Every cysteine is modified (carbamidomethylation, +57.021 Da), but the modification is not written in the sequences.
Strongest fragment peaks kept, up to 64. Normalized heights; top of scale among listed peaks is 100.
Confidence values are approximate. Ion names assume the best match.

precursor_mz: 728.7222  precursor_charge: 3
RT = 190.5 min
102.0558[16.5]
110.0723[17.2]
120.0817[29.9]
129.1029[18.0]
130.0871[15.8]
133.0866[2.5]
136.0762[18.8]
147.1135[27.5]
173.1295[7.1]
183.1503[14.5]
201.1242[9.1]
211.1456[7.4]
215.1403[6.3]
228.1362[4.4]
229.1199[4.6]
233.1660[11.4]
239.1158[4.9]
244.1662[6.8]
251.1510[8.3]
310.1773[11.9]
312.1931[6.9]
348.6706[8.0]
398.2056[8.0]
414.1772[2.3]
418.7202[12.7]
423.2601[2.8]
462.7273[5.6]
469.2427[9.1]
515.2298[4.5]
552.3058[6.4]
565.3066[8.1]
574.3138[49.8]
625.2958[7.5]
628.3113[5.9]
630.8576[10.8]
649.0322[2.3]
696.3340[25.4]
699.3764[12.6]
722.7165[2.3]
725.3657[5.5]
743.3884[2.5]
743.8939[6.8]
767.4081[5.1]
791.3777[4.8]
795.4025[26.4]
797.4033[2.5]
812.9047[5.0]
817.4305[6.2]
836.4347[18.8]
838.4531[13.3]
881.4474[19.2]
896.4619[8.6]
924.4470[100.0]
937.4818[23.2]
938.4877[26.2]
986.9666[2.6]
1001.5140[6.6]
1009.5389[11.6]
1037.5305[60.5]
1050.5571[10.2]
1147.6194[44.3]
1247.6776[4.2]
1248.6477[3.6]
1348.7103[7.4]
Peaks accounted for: y(1) at 147.1135, y(2) at 310.1773, y(3) at 423.2601, y(4) at 552.3058, y(5) at 699.3764, y(6) at 836.4347, y(6)++ at 418.7202, y(7) at 937.4818, y(7)++ at 469.2427, y(8) at 1050.5571, y(9) at 1147.6194, y(9)++ at 574.3138, y(10)++ at 630.8576, b(5) at 625.2958, b(6) at 696.3340, b(6)++ at 348.6706, b(7) at 795.4025, b(7)++ at 398.2056, b(8) at 924.4470, b(8)++ at 462.7273, b(9) at 1037.5305, b(11) at 1247.6776, b(12) at 1348.7103, b(13)++ at 743.3884, b(15)++ at 881.4474, y(1)-H2O at 129.1029, y(1)-NH3 at 130.0871, y(9)-H2O++ at 565.3066, a(7) at 767.4081, a(9) at 1009.5389, precursor-H2O+++ at 722.7165, internal-LP-CO at 183.1503, internal-EV-CO at 201.1242, internal-LP at 211.1456, internal-LT at 215.1403, internal-EV at 229.1199, internal-TH at 239.1158, internal-PLT at 312.1931, internal-HFE at 414.1772, internal-THFE at 515.2298, internal-PLTHFE at 725.3657, E immonium at 102.0558, H immonium at 110.0723, F immonium at 120.0817, Y immonium at 136.0762, y(7) M+1 at 938.4877
Top hit: [Gln->pyro-Glu]-QEVREAVELPLTHFELYK, confident, 99%
Modified residues: cyclisation to pyroglutamate on the N-terminus
Calculated mass: 2183.1263 Da
Source protein: 26S proteasome regulatory subunit 6B (PSMC4, P43686)
Measured neutral mass: 2183.145 Da
Stretches of unproven order: Q1-E5

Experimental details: The sample is from Homo sapiens. Sample conditions: method: Q Exactive, LC-MS/MS. Proteins were proteolysed with trypsin. The fragmentation method was HCD.